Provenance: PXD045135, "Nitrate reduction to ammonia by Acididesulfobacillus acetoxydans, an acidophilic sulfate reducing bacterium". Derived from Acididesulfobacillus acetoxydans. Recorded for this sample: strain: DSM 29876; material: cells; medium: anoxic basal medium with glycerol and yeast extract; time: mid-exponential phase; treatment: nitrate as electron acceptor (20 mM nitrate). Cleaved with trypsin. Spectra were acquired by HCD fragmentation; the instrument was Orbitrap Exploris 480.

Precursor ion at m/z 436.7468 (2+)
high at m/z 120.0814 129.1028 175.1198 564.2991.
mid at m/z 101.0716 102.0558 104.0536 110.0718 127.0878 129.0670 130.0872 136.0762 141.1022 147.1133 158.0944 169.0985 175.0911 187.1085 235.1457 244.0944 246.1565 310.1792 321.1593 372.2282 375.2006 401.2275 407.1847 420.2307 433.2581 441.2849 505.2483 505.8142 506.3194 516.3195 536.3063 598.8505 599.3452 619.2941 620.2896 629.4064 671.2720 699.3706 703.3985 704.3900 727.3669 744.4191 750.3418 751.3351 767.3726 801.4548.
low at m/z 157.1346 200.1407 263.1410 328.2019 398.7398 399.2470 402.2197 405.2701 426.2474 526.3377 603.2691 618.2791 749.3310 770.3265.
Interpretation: AGDLNAALK
Confidence: highly likely
Theoretical neutral mass: 871.4763 Da
Mass error: +3.1 ppm
Explained intensity: 19%
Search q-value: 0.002
Source protein: 4-hydroxy-tetrahydrodipicolinate synthase (DEACI_0065, A0A8S0X1D2)
Labelled peaks: 147.1133 (y1+), 516.3195 (y5+), 629.4064 (y6+), 744.4191 (y7+), 801.4548 (y8+), 401.2275 (y8++), 129.0670 (b2+), 244.0944 (b3+), 129.1028 (y1-H2O+), 130.0872 (y1-NH3+), 101.0716 (a2+)